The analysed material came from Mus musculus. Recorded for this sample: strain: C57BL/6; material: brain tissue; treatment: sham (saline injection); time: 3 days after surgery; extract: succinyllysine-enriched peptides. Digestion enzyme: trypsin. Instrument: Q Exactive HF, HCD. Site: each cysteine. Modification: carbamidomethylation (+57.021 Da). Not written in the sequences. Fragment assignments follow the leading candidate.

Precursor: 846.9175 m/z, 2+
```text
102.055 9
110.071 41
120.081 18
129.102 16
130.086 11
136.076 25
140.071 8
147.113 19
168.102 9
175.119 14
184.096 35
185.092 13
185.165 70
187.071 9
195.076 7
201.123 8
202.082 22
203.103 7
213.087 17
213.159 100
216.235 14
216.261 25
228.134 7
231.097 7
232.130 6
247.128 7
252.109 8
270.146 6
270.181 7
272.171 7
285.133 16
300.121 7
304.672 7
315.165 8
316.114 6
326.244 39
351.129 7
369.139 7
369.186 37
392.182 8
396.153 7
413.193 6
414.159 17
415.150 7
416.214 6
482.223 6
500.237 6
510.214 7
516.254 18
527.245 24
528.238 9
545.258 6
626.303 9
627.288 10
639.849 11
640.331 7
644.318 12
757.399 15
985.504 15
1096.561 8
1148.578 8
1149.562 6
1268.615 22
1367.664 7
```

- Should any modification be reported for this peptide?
  Yes, record succinylation on K7.

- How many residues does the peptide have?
  The peptide has 13 residues.

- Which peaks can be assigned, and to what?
  232.130: y2
369.186: y3
516.254: y4
644.318: y5
757.399: y6
985.504: y7
1148.578: y8
231.097: b2
545.258: b5
627.288: y5-NH3
213.087: b2-H2O
300.121: b3-H2O
414.159: b4-H2O
415.150: b4-NH3
527.245: b5-H2O
528.238: b5-NH3
102.055: a1
203.103: a2
315.165: internal SNL
413.193: internal QFH
416.214: internal TSNL
110.071: imm(H)
120.081: imm(F)
136.076: imm(Y)

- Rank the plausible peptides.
  1) ETSNLYK(succ)IQFHNV (fairly high)